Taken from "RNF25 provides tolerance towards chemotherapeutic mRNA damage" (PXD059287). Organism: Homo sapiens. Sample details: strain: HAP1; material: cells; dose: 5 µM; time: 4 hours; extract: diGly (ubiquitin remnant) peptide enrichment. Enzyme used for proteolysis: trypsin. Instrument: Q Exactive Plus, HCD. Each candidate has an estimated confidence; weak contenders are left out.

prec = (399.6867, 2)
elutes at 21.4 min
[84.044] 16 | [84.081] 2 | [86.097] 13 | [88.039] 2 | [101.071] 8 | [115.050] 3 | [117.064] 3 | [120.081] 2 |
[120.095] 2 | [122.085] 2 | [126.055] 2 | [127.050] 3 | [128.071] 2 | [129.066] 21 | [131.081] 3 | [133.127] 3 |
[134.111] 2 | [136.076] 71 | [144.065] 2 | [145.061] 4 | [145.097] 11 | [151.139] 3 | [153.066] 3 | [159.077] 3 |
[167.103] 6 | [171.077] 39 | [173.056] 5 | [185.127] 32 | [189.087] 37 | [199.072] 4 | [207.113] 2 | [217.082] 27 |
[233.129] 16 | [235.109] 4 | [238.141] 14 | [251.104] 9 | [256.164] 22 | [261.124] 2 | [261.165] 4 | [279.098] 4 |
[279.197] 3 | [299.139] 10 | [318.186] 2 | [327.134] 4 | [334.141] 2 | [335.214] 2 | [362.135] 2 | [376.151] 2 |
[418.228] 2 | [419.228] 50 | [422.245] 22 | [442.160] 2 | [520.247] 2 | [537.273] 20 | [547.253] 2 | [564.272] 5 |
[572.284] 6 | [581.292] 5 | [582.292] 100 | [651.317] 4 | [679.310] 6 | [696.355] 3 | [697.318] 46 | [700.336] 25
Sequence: DTPDNAR(+10)
ID confidence: 0.80
Not ruled out: anything else [0.20]
Precursor neutral mass: 797.359 Da
Peaks accounted for:
582.292,y5
189.087,a2
185.127,y1
217.082,b2
256.164,y2
564.272,y5-H2O
199.072,b2-H2O
88.039,a1